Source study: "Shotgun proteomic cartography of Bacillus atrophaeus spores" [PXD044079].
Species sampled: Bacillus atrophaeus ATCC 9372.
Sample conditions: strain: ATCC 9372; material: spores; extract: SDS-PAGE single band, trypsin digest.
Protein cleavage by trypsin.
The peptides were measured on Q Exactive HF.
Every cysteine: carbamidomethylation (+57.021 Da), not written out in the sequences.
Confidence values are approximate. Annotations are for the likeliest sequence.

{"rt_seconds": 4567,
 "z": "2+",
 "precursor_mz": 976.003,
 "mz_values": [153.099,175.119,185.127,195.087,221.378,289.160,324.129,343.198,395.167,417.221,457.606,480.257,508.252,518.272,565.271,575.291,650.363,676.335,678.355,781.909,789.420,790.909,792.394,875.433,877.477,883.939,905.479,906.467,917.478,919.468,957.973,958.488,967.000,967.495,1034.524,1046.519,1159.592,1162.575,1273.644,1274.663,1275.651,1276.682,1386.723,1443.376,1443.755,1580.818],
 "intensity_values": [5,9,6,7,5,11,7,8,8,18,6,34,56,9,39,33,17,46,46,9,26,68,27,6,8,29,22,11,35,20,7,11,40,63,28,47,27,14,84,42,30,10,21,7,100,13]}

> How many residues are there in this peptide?
It contains 20 residues.

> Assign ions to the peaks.
y1 +R = 175.12, y3 +GG = 289.16, y5 +GA = 417.22, y6 +T = 518.27, y7 +G = 575.29, y8 +T = 676.34, y9 +I = 789.42, y10 +Q = 917.48, y11 +E = 1046.52, y12 +L = 1159.59, y13 +N = 1273.64, y14 +I = 1386.72, y15 +G = 1443.76, y16 +H = 1580.82, y16 2+ = 790.91, y18 2+ +GE = 883.94, y19 2+ +A = 919.47, b2 +LA = 185.13, b5 +GEH = 508.25, b6 +G = 565.27, b7 +I = 678.36, b8 +N = 792.39, b9 +L = 905.48, b10 +E = 1034.52, b11 +Q = 1162.58, b12 +I = 1275.65, y16-H2O 2+ = 781.91, y18-NH3 2+ = 875.43, a5 = 480.26, a7 = 650.36, precursor-H2O 2+ = 967.00, precursor-NH3 2+ = 967.50, internal-HG = 195.09, internal-GEH = 324.13, internal-QIT = 343.20, internal-AGEH = 395.17

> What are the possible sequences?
{"LAGEHGINLEQITGTGAGGR": "99%"}

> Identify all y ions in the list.
y1, y3, y5, y6, y7, y8, y9, y10, y11, y12, y13, y14, y15, y16, y18 and y19.